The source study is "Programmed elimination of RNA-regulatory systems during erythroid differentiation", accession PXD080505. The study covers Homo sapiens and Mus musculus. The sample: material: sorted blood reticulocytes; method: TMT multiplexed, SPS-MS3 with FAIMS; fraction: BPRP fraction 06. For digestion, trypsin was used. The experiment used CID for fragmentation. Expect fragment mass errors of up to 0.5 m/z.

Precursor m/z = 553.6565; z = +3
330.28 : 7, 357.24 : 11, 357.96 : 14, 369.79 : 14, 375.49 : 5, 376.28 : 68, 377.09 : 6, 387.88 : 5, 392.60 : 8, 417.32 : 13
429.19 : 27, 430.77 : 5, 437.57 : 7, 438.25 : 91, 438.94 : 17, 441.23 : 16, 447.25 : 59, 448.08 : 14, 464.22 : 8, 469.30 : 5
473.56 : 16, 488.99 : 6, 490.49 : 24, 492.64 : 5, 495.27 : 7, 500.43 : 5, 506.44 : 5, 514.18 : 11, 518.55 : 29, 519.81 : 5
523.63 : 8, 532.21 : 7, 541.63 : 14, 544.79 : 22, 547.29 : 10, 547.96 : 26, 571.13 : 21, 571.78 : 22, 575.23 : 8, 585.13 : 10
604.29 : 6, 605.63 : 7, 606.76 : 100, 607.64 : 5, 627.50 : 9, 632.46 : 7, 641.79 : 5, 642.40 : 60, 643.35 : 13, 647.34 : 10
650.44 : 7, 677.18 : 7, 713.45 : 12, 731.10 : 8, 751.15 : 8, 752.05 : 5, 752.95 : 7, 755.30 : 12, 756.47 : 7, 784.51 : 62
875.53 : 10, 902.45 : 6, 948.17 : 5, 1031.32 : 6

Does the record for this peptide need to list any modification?
Yes. Mods: a TMT 6/10/11-plex tag on the N-terminus and a TMT 6/10/11-plex tag on K12.

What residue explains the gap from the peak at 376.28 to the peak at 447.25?
The residue mass of alanine (A) is 71.04, which matches the gap of 70.97.

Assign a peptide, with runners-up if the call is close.
(+229.16)-ADIALAPMEAAK(+229.16) (prob. 99%)

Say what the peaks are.
376.28: y1, 377.09: y1 M+1, 438.25: y6²⁺, 441.23: b7²⁺, 447.25: y2, 448.08: y2 M+1, 500.43: y3-H2O, 547.96: p-H2O³⁺, 571.78: b9²⁺, 606.76: b10²⁺, 642.40: b11²⁺, 647.34: y4, 713.45: b5, 784.51: b6, 875.53: y6

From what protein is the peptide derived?
Solute carrier family 25 member 3 (SLC25A3, Q00325, Homo sapiens), residues 176 to 187 (other genes whose proteins hold it: 1).

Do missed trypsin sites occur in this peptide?
No site was missed.